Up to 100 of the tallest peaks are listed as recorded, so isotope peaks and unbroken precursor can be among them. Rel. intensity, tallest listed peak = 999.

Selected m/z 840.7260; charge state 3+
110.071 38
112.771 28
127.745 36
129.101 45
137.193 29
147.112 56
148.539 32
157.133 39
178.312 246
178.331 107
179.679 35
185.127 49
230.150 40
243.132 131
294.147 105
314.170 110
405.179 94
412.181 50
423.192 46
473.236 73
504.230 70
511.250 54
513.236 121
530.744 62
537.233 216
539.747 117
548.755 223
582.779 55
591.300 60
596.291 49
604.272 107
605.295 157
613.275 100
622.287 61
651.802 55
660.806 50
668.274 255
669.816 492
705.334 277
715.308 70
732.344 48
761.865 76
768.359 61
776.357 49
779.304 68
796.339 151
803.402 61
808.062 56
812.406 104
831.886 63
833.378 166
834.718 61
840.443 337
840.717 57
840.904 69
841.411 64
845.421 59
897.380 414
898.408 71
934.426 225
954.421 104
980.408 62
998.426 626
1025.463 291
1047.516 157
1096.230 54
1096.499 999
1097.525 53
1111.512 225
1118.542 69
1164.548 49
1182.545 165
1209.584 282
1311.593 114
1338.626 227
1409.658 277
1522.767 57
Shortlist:
1. SSSAAGAHVDAAALEALTTQMNEM(+15.99)K (99%)
Formula: C102H170N30O40S2; Calculated mass: 2519.1632 Da; Explained intensity: 79%; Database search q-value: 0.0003; Precursor neutral mass: 2519.156 Da
Explained peaks: 1096.499 b13, 998.426 y8, 669.816 b15^2+, 897.380 y7, 1025.463 b12, 1209.584 b14, 705.334 b16^2+, 1409.658 b16, 668.274 y5, 1338.626 b15, 1111.512 y9, 934.426 y8-CH4SO, 548.755 b13^2+, 537.233 y4, 833.378 y7-CH4SO, 1182.545 y10, 1047.516 y9-CH4SO, 605.295 b14^2+, 796.339 y6, 243.132 internal LE, 513.236 b12^2+, 539.747 b13-H2O^2+, 1311.593 y11, 314.170 internal ALE, 604.272 y5-CH4SO, 294.147 y2, 954.421 b11, 812.406 b18^2+, 405.179 y3-H2O, 473.236 y4-CH4SO, 504.230 b12-H2O^2+, 1118.542 y10-CH4SO, 779.304 y6-NH3, 980.408 y8-H2O, 768.359 b9, 803.402 b18-H2O^2+, 834.718 prec-H2O^3+, 1522.767 b17, 147.112 y1, 582.779 y10-H2O^2+, 660.806 b15-H2O^2+, 596.291 b14-H2O^2+, 1164.548 y10-H2O, 185.127 internal AL, 423.192 y3, 129.101 y1-H2O, 230.150 y2-CH4SO, 157.133 internal AL-CO, 110.071 H immonium

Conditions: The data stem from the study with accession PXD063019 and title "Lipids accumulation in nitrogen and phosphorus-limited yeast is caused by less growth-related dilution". Species listed for the study: Yarrowia lipolytica and Rhodotorula toruloides. Experimental condition: strain: IFO0880; material: cells; method: label-free data-dependent acquisition, Orbitrap Fusion Lumos. Enzymatic digestion was performed using trypsin. For these spectra the fragmentation method was HCD.